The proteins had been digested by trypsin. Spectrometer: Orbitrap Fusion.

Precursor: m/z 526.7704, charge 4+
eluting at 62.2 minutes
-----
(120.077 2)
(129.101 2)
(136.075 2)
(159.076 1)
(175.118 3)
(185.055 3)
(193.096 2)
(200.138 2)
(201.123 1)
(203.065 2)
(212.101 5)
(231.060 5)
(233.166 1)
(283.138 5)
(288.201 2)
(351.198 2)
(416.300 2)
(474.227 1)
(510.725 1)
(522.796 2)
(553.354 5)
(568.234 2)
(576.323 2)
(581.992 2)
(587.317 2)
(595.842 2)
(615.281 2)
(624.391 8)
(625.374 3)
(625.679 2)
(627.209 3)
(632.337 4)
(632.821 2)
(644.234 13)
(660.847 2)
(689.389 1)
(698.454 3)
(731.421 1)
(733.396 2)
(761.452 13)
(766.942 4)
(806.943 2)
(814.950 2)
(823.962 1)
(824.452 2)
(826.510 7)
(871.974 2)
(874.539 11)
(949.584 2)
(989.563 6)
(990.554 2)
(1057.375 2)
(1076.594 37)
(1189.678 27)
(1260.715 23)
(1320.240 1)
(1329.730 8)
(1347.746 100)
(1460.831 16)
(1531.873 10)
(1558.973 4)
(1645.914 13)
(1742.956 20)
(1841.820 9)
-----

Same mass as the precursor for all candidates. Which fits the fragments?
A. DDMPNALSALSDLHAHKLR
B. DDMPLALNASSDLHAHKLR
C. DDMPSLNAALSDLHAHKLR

Answer: A
In terms of matched b and y ions, the counts are 19 for A, 13 for B and 15 for C.

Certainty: 99%
Fragment assignments:
1347.746: y12
1076.594: y9
1189.678: y10
1260.715: y11
1742.956: y16
1460.831: y13
644.234: b6
761.452: y6
1645.914: y15
874.539: y7
1531.873: y14
1329.730: y12-H2O
624.391: y5
989.563: y8
212.101: int. PN
553.354: y4
231.060: b2
283.138: int. PNA
175.118: y1
627.209: b6-NH3
203.065: a2
871.974: y16²⁺
200.138: y3-NH3²⁺
814.950: y15-NH3²⁺
416.300: y3
288.201: y2
201.123: int. LS
159.076: int. SA